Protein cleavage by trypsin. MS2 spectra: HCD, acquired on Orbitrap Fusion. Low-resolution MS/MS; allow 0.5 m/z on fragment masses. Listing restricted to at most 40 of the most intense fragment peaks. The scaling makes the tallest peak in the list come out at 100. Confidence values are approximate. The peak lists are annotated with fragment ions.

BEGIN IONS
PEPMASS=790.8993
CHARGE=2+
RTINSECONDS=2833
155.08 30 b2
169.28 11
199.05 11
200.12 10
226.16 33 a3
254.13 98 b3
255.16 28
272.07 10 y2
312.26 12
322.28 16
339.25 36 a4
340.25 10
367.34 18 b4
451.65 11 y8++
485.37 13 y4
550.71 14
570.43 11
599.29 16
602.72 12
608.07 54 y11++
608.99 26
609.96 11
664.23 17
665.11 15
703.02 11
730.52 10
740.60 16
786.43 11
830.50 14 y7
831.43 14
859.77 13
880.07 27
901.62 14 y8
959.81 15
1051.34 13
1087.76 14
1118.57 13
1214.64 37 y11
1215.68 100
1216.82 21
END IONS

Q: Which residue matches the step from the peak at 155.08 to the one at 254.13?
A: A difference of 99.05 is observed; it matches valine (V), residue mass 99.07.

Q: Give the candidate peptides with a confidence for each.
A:
1. GPVLPSEAETDVNPR	0.99

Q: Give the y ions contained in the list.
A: y2, y4, y7, y8 and y11.

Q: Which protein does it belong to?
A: Ribosomal RNA small subunit methyltransferase H (rsmH, A9VW37), residues 298 to 312.